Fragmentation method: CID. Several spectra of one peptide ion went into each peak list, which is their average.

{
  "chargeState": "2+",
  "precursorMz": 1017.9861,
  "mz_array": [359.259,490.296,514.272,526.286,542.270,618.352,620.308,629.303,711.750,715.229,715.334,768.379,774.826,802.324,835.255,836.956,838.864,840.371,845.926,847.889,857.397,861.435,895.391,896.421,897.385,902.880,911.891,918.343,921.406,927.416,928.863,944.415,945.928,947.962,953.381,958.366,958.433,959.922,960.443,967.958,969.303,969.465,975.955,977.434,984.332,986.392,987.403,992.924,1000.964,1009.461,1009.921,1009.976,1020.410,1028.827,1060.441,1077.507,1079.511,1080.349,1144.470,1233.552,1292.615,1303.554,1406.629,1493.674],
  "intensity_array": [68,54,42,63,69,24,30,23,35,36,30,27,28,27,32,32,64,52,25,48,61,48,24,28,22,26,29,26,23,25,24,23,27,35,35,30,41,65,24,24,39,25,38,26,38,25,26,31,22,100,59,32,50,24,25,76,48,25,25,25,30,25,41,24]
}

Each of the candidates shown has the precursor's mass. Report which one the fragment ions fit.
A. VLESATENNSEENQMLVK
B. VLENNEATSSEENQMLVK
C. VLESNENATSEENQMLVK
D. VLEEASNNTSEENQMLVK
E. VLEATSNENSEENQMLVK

Chosen: D (VLEEASNNTSEENQMLVK).

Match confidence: 99%
Fragment matches: 359.259 -> y(3), 490.296 -> y(4), 618.352 -> y(5), 861.435 -> y(7), 1077.507 -> y(9), 1292.615 -> y(11), 1406.629 -> y(12), 1493.674 -> y(13), 911.891 -> y(16)++, 542.270 -> b(5), 629.303 -> b(6), 857.397 -> b(8), 958.433 -> b(9), 1303.554 -> b(12), 838.864 -> y(15)-NH3++, 902.880 -> y(16)-H2O++, 959.922 -> y(17)-NH3++, 840.371 -> b(8)-NH3, 514.272 -> a(5), 1009.461 -> p-NH3++, 1009.976 -> p-NH3++ M+1